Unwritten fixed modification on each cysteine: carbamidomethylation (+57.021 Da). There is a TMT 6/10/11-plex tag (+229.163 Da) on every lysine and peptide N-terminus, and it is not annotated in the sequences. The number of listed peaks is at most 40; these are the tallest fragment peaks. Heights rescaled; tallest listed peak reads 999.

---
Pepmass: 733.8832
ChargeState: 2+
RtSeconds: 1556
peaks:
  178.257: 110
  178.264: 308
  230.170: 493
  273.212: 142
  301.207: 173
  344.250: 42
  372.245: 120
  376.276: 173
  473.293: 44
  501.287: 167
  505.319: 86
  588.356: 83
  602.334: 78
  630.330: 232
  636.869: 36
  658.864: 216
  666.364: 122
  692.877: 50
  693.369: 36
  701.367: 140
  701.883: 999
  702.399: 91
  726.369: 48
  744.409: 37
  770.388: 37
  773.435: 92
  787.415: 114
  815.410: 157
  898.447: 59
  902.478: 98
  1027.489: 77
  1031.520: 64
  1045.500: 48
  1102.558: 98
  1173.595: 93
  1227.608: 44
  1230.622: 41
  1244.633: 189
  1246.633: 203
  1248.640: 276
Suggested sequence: AAEEANM[+15.9949]EK (prob. 99%)
Mods: oxidation on M7
Elemental formula: C55[13C]8H105N13[15N]2O22S
Monoisotopic mass: 1465.7488 Da
Share of listed intensity explained: 67%
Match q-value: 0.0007
Protein match: LIM domain and actin binding 1 (Lima1, G3HX69)
Order taken from the database: none
Ions assigned: y(1) = 376.276, y(2) = 505.319, b(1) = 301.207, b(2) = 372.245, b(3) = 501.287, b(4) = 630.330, b(5) = 701.367, b(6) = 815.410, y(3)-CH4SO = 588.356, y(4)-CH4SO = 702.399, y(5)-CH4SO = 773.435, y(6)-CH4SO = 902.478, y(7)-CH4SO = 1031.520, y(8)-CH4SO = 1102.558, b(7)-CH4SO = 898.447, b(8)-CH4SO = 1027.489, a(1) = 273.212, a(2) = 344.250, a(3) = 473.293, a(4) = 602.334, a(6) = 787.415, parent-CH4SO^2 = 701.883, tag ion = 230.170

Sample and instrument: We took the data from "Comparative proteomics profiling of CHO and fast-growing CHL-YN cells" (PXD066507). Taxonomy: Cricetulus griseus. The protease here was trypsin. Which instrument and fragmentation? Orbitrap Fusion Lumos and HCD.